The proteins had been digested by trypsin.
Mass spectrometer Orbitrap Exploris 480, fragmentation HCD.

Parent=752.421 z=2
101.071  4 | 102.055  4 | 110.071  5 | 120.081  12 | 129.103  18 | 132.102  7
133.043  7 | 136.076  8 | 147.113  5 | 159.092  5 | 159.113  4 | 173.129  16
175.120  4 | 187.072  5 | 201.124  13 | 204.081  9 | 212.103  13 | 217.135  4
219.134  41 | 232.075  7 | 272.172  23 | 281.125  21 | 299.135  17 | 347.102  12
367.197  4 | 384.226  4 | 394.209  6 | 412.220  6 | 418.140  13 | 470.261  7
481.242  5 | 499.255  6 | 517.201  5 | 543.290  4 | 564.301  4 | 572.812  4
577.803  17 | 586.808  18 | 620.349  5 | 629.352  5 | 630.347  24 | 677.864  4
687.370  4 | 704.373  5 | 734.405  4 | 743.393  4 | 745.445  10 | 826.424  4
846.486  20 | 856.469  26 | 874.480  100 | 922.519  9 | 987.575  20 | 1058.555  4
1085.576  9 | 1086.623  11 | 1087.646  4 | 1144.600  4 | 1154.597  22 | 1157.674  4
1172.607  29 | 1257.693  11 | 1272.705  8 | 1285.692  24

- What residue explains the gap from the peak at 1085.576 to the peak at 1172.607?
  The gap equals 87.031 and corresponds to serine (S), which has a residue mass of 87.032.

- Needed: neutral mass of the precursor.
  It is 1502.827 Da, since (m/z − 1.00728) × 2 gives that value.

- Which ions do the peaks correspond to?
  874.480: b8; 219.134: y2; 1172.607: b11; 856.469: b8-H2O; 630.347: y6; 1285.692: b12; 1154.597: b11-H2O; 281.125: int(PNS-H2O); 846.486: a8; 586.808: b11++; 577.803: b11-H2O++; 299.135: int(PNS); 212.103: int(PN); 201.124: y2-H2O; 120.081: immonium F; 1257.693: a12; 1085.576: b10; 132.102: y1; 499.255: int(PNSIS); 412.220: int(IPNS); 704.373: b6; 187.072: b2; 102.055: a1; 677.864: b13-H2O++; 543.290: b10++

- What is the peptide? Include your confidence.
  EGLTFRGIPNSISI
Estimated probability: 90%
Probably co-isolated: C[+57.0215]ADAVIESLGLDIK, charge 2, m/z 752.39; its peaks: 147.113: y1; 232.075: b2; 347.102: b3; 418.140: b4; 745.445: y7; 987.575: y9; 1157.674: y11; 1272.705: y12